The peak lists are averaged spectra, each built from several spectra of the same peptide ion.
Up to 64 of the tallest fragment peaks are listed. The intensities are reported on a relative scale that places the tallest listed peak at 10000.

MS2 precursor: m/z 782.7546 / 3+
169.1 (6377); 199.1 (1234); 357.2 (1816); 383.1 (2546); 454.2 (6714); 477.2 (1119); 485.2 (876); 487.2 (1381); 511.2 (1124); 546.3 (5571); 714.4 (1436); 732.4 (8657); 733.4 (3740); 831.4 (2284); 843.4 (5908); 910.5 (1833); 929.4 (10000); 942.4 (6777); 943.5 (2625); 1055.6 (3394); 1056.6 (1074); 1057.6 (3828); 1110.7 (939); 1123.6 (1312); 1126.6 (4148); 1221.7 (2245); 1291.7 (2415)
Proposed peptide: IKDWSNVVLAYEPVWAIGTGK
Confidence: 90%
Mods: none; Chemical formula: C111H168N26O30; Calculated monoisotopic mass: 2345.2420 Da
Fragment matches:
mz,ion
357.2,b3
546.3,y6
714.4,y7-18
732.4,y7
733.4,y7 iso1
831.4,y8
843.4,b7
910.5,y9-18
942.4,b8
943.5,b8 iso1
1055.6,b9
1056.6,b9 iso1
1057.6,y10
1126.6,b10
1291.7,y12

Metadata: The sample was prepared from Zea mays. Precursors were fragmented using HCD. Fragment tolerance: 0.5 m/z.